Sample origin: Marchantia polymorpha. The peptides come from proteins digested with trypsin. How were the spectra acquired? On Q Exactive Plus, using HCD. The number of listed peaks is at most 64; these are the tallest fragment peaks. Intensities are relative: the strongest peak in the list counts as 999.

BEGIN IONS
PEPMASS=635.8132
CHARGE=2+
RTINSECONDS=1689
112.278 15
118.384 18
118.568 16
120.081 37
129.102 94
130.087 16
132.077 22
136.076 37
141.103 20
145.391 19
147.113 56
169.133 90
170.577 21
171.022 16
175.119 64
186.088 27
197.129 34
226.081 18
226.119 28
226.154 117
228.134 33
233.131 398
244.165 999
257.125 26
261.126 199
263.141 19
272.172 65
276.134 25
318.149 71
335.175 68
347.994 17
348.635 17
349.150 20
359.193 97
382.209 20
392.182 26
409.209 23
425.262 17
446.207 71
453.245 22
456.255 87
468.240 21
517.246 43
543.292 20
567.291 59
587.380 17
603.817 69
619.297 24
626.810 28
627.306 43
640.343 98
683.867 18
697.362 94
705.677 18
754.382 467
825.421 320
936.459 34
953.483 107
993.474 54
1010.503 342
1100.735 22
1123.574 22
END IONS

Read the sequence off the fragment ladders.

Charge 2+ and m/z 635.8132 put the neutral mass of the precursor at 1269.612 Da.

Beginning at water plus a proton (19.018), read the y ions from the C-terminus:
y1 175.119: +156.101 = R
y2 272.172: +97.053 = P
y4 456.255: +184.083 = a gap (could be P + S, in either order)
y5 543.292: +87.037 = S
y6 640.343: +97.051 = P
y7 697.362: +57.019 = G
y8 754.382: +57.020 = G
y9 825.421: +71.039 = A
y10 953.483: +128.062 = Q
y11 1010.503: +57.020 = G
y12 1123.574: +113.071 = L/I
Last y ion to MH+: 147.05 = M(+15.99)

b series, reading in from the N-terminus, initial value a proton (1.007):
b2 261.126: +260.119 = a gap (could be L/I + M(+15.99), or P + Y, in either order)
b3 318.149: +57.023 = G
b4 446.207: +128.058 = Q
b5 517.246: +71.039 = A

Reading, N- to C-terminus: M(ox)LGQAGGPS[gap 184.083]PR (unresolved stretches are given as masses). Leu and Ile weigh the same, so both are written L.

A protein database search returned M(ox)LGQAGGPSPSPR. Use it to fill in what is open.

PS accounts for the 184.083 gap (calc. 184.085).
Peptide mass: 1269.614 Da (calculated).

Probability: 99%
Peak labels: 175.119: y1; 272.172: y2; 456.255: y4; 543.292: y5; 640.343: y6; 697.362: y7; 754.382: y8; 825.421: y9; 953.483: y10; 1010.503: y11; 1123.574: y12; 261.126: b2; 318.149: b3; 446.207: b4; 517.246: b5; 936.459: y10-NH3; 468.240: y10-H2O 2+; 993.474: y11-NH3; 197.129: b2-CH4SO; 382.209: b4-CH4SO; 453.245: b5-CH4SO; 567.291: b7-CH4SO; 233.131: a2; 603.817: parent-CH4SO 2+; 626.810: parent-H2O 2+; 627.306: parent-NH3 2+; 186.088: GQ internal; 257.125: GQA internal